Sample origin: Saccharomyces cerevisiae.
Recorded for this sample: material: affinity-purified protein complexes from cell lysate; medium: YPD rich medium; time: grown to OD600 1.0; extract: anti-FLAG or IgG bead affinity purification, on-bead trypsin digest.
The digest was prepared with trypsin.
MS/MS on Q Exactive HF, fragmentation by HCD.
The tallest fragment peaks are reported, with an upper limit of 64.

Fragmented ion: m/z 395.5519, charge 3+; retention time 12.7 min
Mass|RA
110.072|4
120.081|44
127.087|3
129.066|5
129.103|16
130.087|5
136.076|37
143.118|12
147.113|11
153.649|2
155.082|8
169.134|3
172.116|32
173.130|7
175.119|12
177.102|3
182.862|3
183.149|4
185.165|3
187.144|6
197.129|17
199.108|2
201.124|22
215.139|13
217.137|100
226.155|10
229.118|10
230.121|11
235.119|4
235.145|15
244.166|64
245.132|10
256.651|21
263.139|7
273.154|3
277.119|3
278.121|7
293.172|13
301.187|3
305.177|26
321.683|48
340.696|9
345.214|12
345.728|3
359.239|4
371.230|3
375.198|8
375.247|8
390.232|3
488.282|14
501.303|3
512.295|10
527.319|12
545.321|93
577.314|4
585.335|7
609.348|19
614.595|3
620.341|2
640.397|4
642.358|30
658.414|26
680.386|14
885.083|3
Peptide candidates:
- EIYVAPHLSR, 98%
PTMs: none; Precursor error: -0.9 ppm; Intensity explained: 18%; Protein match: Polyadenylate-binding protein, cytoplasmic and nuclear (PAB1, P04147); Position in protein: 195-204
What each peak is:
110.072 imm. H
136.076 imm. Y
175.119 y1
215.139 a2
256.651 y4++
305.177 y5++
340.696 y6++
390.232 y7++
512.295 y4
609.348 y5
680.386 y6